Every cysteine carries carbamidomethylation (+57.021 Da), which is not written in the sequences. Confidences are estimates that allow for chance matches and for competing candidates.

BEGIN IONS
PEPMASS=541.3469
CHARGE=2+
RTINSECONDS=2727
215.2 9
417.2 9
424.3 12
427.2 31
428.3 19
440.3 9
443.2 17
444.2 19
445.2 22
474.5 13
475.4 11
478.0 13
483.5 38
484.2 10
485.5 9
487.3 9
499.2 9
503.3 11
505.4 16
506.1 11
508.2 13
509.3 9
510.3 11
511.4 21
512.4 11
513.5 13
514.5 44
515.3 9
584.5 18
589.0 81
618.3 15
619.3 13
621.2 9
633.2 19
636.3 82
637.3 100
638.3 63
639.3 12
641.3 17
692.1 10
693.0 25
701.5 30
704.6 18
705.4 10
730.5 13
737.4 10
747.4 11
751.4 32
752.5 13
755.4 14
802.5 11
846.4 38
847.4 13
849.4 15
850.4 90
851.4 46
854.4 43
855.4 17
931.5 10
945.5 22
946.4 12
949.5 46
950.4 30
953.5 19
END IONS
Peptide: K[Label:2H(4)]VVNPLFEK[Label:2H(4)] [99%]
Mods: a SILAC label on K1 and a SILAC label on K9; Molecular formula: C51H76[2H]8N12O13; Calculated monoisotopic mass: 1080.6783 Da; Precursor error: +0.9 ppm; Share of listed intensity explained: 30%; Cleavages seen: 7 of 8; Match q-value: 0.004; Source protein: Large ribosomal subunit protein eL8 (RPL7A, P62424); Residues: 26-34; Protein's organism: Homo sapiens; Residues the ladder does not order: P5-L6
Fragment ions: 215.2 b2-NH3 | 427.2 y3 | 445.2 b4 | 637.3 y5 | 751.4 y6 | 752.5 y6 13C | 802.5 b7 | 850.4 y7 | 851.4 y7 13C | 931.5 b8 | 949.5 y8 | 950.4 y8 13C

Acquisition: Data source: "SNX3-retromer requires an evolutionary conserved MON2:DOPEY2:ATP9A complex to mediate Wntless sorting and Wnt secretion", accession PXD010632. The sample was taken from Homo sapiens. Conditions of this sample: strain: RPE-1; material: cell lysate; extract: GFP nanotrap immunoprecipitation; silac channels: GFP (light), GFP-SNX3 (medium), GFP-SNX12 (heavy). The proteins were cleaved with trypsin. Instrument = LTQ Orbitrap Velos; fragmentation = CID. Expect fragment mass errors of up to 0.5 m/z.